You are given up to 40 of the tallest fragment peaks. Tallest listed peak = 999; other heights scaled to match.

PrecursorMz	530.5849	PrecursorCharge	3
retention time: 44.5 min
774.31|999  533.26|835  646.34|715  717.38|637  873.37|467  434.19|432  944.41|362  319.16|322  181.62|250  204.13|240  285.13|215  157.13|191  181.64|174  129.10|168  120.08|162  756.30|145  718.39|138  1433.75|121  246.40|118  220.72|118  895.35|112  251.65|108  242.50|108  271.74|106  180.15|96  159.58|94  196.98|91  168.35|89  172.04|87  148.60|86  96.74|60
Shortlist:
* FHEGTSDVAIVDDGK [confident]
Molecular formula: C68H104N18O26
Error: -2.5 ppm
Bonds covered: 8 of 14
Measured neutral mass: 1588.733 Da
Residues the ladder does not order: F1-H2, E3-D7, G14-K15
Assignments: 204.13 y2, 319.16 y3, 434.19 y4, 533.26 y5, 646.34 y6, 717.38 y7, 285.13 b2, 774.31 b7, 873.37 b8, 944.41 b9, 129.10 y1-H2O, 756.30 b7-H2O, 120.08 imm. F

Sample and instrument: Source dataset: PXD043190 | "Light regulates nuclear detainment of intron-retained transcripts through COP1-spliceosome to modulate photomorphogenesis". Derived from Arabidopsis thaliana. Experimental condition: genotype: DCS1 overexpression (YFP tag); treatment: immunoprecipitation bait DCS1 (YFP tag). Peptides were produced with trypsin as the protease. Acquisition: HCD on Orbitrap Fusion.